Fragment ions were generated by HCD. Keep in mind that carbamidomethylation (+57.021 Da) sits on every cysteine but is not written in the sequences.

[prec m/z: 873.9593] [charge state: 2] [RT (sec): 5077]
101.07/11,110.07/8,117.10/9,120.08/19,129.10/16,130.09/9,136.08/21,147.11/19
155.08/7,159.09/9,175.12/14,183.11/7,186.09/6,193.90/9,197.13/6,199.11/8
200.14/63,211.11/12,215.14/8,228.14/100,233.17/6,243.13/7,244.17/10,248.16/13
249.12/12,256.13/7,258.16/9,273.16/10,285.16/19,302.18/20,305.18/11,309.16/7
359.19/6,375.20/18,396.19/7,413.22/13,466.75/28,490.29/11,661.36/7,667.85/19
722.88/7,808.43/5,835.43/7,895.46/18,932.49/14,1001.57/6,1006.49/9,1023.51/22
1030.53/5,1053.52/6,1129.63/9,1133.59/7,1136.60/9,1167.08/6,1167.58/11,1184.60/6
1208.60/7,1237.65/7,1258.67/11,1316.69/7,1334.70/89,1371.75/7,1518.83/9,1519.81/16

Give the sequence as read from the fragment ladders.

Precursor: m/z 873.9593; charge: 2+; neutral mass: 1745.904 Da.

y series, read from the C-terminus, beginning at water plus a proton (19.018):
y1 147.11: +128.09 = K
y2 248.16: +101.05 = T
y3 305.18: +57.02 = G
y(n) 661.36: +356.18 = a gap that this step does not resolve
y(n) 808.43: +147.07 = F
y(n) 895.46: +87.03 = S
y(n) 1023.51: +128.05 = Q
y(n) 1136.60: +113.09 = L/I
y(n) 1237.65: +101.05 = T
y(n) 1334.70: +97.05 = P
What remains between the final y ion and the whole peptide (MH+)? 412.21 = a gap that this step does not resolve

The b ions, taken from the N-terminus, build up from a proton (1.007):
b2 228.14: +227.13 = possibly A + R, or L/I + N, or Q + V (order not shown)
b3 285.16: +57.02 = G
b4 413.22: +128.06 = Q

Partial sequence: (227.13 Da)GQPTLQSF(356.18 Da)GTK. Read L as L or I.

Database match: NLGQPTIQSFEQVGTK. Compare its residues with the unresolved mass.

227.13: NL, 227.127 by calculation
356.18: EQV, 356.170 by calculation
The whole peptide comes to 1745.895 Da, against 1745.904 measured.

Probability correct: 99%
Labelled peaks: {"y1": 147.11, "y2": 248.16, "y3": 305.18, "y6": 661.36, "y7": 808.43, "y8": 895.46, "y9": 1023.51, "y10": 1136.60, "y11": 1237.65, "y12": 1334.70, "y12^2+": 667.85, "b2": 228.14, "b3": 285.16, "b4": 413.22, "y1-H2O": 129.10, "y1-NH3": 130.09, "y9-NH3": 1006.49, "y12-H2O": 1316.69, "y13-H2O^2+": 722.88, "b2-NH3": 211.11, "b4-NH3": 396.19, "b8-NH3": 835.43, "a2": 200.14, "internal GQ": 186.09, "internal TI-H2O": 197.13, "internal PT": 199.11, "internal TI": 215.14, "immonium Q": 101.07, "immonium F": 120.08}